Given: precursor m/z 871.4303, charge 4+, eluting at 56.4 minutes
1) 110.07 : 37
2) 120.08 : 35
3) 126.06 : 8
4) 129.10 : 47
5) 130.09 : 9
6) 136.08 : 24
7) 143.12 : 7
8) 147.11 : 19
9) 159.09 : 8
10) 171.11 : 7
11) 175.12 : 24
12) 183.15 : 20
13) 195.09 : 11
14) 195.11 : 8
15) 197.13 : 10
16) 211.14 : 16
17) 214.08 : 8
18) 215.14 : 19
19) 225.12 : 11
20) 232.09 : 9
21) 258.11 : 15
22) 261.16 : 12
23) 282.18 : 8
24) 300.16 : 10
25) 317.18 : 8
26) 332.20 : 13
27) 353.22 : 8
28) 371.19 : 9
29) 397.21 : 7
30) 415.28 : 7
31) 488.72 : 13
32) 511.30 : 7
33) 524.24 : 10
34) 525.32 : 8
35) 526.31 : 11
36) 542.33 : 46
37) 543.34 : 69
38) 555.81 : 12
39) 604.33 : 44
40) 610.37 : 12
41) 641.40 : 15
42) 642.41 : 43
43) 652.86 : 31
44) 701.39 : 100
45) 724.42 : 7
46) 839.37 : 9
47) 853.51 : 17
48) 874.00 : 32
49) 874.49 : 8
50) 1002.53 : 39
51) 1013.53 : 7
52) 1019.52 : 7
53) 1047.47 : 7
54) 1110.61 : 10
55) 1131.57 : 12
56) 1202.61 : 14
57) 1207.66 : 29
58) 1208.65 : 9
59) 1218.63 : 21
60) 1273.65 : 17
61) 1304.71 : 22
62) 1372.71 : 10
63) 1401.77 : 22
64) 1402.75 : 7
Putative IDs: unknown

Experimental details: The digesting enzyme was trypsin. The peptide ions were fragmented by HCD.